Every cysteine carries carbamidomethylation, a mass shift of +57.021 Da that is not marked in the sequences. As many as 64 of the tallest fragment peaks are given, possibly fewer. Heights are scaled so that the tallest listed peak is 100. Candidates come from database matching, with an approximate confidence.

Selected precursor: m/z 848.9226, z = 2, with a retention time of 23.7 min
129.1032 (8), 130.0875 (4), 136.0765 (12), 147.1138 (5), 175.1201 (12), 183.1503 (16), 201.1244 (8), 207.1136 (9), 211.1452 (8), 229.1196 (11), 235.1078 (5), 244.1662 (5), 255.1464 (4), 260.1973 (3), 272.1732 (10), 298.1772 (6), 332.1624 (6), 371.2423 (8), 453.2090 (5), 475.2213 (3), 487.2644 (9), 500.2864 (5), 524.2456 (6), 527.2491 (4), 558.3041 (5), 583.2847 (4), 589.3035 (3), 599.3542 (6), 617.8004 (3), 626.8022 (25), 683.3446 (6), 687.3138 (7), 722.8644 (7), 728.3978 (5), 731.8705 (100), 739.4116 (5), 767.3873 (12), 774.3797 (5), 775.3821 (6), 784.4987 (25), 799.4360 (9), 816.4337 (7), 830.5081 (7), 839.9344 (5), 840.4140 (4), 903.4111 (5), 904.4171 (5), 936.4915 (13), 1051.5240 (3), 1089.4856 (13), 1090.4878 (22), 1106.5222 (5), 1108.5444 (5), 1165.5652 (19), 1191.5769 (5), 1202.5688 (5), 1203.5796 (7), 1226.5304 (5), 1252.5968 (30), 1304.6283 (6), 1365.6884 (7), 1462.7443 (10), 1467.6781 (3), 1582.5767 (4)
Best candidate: YAPISGGDHAEVEVPR
Conf.: secure
Monoisotopic mass: 1695.8216 Da
Mass error: +5.3 ppm
Intensity explained: 66%
Backbone bonds with an ion: 15 of 15
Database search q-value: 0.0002
Protein match: Tenascin (TNC, A0A3Q2HD92)
Position in protein: 927-942
Observed mass: 1695.831 Da
Residues whose order the peaks leave open: none
Peak assignments: 136.0765 -> Imm-Y, 175.1201 -> y1, 183.1503 -> internal PI-CO, 201.1244 -> internal IS, 207.1136 -> a2, 211.1452 -> internal PI, 229.1196 -> internal EV, 235.1078 -> b2, 255.1464 -> y2-NH3, 272.1732 -> y2, 298.1772 -> internal PIS, 332.1624 -> b3, 371.2423 -> y3, 500.2864 -> y4, 527.2491 -> internal PISGGD, 583.2847 -> y11^2, 589.3035 -> b6, 599.3542 -> y5, 617.8004 -> y12-H2O^2, 626.8022 -> y12^2, 683.3446 -> y13^2, 722.8644 -> y14-H2O^2, 728.3978 -> y6, 731.8705 -> y14^2, 767.3873 -> y15^2, 799.4360 -> y7, 840.4140 -> precursor-NH3^2, 936.4915 -> y8, 1051.5240 -> y9, 1108.5444 -> y10, 1165.5652 -> y11, 1252.5968 -> y12, 1365.6884 -> y13, 1462.7443 -> y14

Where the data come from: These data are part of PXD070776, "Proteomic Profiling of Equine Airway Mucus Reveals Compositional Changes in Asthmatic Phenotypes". Sample organism: Equus caballus. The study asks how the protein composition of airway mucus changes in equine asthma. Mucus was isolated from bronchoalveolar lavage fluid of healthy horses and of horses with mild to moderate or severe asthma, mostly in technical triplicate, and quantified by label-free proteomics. The sample: material: airway mucus from bronchoalveolar lavage fluid; extract: Alcian Blue precipitated mucus pellet, FASP tryptic digest. Enzyme: trypsin. Spectra from Q Exactive HF, fragmentation method HCD.